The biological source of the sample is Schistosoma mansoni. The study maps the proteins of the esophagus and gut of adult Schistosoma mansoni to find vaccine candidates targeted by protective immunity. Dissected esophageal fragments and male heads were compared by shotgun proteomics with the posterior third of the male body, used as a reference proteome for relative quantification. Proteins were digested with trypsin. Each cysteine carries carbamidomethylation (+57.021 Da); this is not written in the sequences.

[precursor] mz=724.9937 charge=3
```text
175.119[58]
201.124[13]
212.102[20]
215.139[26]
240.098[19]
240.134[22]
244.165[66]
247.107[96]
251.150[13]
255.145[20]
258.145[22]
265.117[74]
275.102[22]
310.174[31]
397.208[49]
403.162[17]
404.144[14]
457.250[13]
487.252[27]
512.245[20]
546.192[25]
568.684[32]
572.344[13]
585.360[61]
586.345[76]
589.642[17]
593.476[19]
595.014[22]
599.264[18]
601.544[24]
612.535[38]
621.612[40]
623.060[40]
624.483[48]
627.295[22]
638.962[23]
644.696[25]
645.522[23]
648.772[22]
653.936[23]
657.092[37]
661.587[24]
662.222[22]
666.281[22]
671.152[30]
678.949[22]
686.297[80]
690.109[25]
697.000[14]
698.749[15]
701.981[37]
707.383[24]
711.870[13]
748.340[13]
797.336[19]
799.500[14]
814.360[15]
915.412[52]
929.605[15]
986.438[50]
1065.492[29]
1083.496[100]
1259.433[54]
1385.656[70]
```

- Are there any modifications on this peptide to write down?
  No reportable modification.

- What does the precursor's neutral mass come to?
  2171.959 Da; that is (m/z − 1.00728) times 3.

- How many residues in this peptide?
  19 residues.

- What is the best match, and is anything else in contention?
  EYEQKPNNSPATQSSDSYK, probability 0.99

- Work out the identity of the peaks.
  y10 1083.496
y6 686.297
a2 265.117
y8 915.412
y9 986.438
y3 397.208
y2 310.174
y10-H2O 1065.492
b2-H2O 275.102
y7-NH3 797.336
y5 599.264
y7 814.360
b3-H2O 404.144
y14^2 748.340

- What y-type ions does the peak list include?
  y2, y3, y5, y6, y7, y8, y9, y10 and y14.

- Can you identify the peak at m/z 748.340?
  m/z 748.340 is due to y14^2, that is, the last 14 residues (PNNSPATQSSDSYK), charge 2+.